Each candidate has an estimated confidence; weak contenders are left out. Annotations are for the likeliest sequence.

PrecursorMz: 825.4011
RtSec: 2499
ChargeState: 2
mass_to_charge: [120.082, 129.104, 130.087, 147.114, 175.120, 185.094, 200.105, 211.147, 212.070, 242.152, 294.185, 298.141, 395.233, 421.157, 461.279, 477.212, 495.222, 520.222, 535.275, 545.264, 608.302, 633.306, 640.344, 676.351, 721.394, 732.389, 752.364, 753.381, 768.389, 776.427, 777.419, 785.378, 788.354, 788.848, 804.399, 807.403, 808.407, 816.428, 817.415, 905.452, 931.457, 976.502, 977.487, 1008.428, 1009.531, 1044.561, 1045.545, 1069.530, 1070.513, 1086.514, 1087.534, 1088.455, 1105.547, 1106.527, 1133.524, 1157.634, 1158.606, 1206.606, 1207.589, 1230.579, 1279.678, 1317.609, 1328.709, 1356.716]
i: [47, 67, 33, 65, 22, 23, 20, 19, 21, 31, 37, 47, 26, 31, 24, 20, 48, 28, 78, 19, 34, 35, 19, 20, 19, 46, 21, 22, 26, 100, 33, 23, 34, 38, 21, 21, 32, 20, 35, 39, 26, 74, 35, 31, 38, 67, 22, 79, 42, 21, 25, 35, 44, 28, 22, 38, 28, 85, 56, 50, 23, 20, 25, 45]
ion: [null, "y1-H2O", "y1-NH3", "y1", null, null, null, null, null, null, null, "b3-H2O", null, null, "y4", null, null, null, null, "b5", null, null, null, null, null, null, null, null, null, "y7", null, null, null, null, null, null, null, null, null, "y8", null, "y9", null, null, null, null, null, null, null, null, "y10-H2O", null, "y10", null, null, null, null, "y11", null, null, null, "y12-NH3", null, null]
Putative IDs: {"DSLQTEAESLDNTVK": 0.90}
Calculated mass: 1648.7792 Da | Error: +5.1 ppm | Bond coverage: 7 of 14 | Protein match: Laminin subunit beta-1 (LAMB1, P07942) | Protein positions: 1286-1300 | Protein's organism: Homo sapiens | Neutral mass: 1648.788 Da | Peptide ends: one end was not made by the enzyme

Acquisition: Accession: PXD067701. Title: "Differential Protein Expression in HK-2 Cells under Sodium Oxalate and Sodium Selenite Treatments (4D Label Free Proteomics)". Organism(s): Homo sapiens. The sample: strain: HK-2; material: cells; treatment: sodium oxalate. Protease used: trypsin. Precursors were fragmented using HCD; instrument: Q Exactive.